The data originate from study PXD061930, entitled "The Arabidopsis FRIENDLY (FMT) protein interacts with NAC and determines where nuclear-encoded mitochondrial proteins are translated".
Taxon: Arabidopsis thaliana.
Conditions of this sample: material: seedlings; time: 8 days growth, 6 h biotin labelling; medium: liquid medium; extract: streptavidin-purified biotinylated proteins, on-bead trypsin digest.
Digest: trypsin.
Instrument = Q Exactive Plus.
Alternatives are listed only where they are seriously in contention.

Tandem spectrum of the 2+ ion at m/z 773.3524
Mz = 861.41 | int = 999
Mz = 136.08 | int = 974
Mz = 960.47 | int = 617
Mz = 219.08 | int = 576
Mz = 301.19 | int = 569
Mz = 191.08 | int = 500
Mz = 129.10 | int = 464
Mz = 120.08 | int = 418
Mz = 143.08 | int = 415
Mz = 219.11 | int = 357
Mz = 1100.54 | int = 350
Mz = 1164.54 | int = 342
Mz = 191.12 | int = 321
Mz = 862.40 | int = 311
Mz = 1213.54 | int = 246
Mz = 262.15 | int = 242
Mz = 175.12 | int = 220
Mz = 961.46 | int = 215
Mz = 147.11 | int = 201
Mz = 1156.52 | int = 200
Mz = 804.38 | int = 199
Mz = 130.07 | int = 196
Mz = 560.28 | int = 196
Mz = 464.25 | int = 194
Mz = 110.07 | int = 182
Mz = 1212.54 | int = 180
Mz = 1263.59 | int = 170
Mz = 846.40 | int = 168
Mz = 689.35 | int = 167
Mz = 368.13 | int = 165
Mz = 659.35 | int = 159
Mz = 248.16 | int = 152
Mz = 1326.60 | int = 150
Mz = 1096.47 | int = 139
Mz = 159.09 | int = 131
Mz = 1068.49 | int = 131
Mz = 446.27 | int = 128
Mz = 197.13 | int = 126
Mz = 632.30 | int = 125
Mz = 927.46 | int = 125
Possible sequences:
#1 FAYGM[+15.9949]VGDNEAISR (99%)
Modified residues: oxidation on M5 | Monoisotopic mass: 1544.6929 Da | Precursor mass error: -1.7 ppm | Bond coverage: 9 of 13 | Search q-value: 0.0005 | Observed mass: 1544.690 Da | Order not fixed by the main ion series: F1-A2, G4-M5, N9-E10, A11-I12
Annotated peaks: 175.12 [y1] | 262.15 [y2] | 446.27 [y4] | 689.35 [y6] | 804.38 [y7] | 861.41 [y8] | 960.47 [y9] | 1164.54 [y11] | 219.11 [b2] | 1100.54 [y11-CH4SO] | 1263.59 [y12-CH4SO] | 191.12 [a2] | 368.13 [int(YGM[+15.9949])] | 120.08 [immonium F] | 136.08 [immonium Y]